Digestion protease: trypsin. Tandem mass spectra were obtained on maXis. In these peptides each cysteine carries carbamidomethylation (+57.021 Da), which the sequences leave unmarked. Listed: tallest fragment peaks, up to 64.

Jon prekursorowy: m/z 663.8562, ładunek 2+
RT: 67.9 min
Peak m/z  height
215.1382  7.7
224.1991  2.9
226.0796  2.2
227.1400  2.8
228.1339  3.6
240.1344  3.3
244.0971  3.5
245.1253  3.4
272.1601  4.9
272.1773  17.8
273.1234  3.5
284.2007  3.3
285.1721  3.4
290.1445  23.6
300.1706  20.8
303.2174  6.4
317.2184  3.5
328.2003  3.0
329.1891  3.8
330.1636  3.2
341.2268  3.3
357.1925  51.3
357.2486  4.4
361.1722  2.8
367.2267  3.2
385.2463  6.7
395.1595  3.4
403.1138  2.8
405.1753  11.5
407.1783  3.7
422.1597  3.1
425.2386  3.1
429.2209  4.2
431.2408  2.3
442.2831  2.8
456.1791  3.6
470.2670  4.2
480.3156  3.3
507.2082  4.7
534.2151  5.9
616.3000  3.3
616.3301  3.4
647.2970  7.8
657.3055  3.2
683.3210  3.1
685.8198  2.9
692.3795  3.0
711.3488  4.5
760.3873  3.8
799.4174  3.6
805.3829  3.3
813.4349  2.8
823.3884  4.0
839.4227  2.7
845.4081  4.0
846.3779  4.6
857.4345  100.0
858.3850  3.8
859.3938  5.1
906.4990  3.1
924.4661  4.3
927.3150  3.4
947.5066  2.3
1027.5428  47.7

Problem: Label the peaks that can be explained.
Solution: y2+ 290.1445, y3+ 405.1753, y4+ 534.2151, y5+ 647.2970, y6+ 760.3873, y7+ 857.4345, y7++ 429.2209, y9+ 1027.5428, b2+ 300.1706, b3+ 357.1925, y2-NH3+ 273.1234, y7-H2O+ 839.4227, a2+ 272.1773, internal PLLEDD 683.3210

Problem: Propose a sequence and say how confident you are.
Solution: IWGIPLLEDDR
Estimated confidence: confident, 99%

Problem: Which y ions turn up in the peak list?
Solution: y2, y3, y4, y5, y6, y7 and y9.

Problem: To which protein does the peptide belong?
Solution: Patellin-3 (PATL3, Q56Z59), residues 152 to 162; it is shared, with other genes numbering 2.

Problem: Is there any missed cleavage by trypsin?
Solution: The peptide contains none.